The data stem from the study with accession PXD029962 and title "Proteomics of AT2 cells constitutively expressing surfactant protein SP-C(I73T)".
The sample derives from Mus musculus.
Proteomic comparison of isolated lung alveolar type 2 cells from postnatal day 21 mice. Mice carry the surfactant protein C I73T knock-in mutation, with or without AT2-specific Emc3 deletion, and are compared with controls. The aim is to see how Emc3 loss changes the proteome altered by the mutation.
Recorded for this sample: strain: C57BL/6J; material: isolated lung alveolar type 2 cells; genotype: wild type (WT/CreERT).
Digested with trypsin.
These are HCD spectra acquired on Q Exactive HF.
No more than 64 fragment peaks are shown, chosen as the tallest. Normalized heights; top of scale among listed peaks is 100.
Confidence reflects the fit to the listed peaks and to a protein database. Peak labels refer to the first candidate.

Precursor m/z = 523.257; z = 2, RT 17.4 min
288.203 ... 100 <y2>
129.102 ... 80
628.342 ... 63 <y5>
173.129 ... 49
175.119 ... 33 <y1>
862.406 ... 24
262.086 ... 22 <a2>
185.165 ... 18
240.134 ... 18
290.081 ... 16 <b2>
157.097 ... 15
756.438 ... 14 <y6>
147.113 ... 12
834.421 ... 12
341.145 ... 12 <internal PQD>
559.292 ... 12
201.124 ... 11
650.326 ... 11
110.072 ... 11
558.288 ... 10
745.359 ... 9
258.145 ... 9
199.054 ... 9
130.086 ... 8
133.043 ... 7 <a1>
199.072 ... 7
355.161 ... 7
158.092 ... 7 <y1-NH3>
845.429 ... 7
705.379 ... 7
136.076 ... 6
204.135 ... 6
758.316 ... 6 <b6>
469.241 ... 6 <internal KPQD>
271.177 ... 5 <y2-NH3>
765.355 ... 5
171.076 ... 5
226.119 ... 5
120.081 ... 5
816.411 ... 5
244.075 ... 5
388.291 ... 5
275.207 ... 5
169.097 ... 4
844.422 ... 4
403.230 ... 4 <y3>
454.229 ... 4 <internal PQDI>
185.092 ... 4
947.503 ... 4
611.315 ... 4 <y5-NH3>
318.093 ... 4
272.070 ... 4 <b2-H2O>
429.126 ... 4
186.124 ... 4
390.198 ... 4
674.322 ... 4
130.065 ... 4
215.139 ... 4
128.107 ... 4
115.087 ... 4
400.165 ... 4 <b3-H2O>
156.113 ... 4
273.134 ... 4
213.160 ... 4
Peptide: C(cam)EKPQDIR (prob. 0.90)
Formula: C42H72N14O15S; Matched intensity: 40%; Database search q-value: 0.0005; Observed mass: 1044.499 Da; Specificity: one end was not made by the enzyme; Order taken from the database: C1-E2, P4-Q5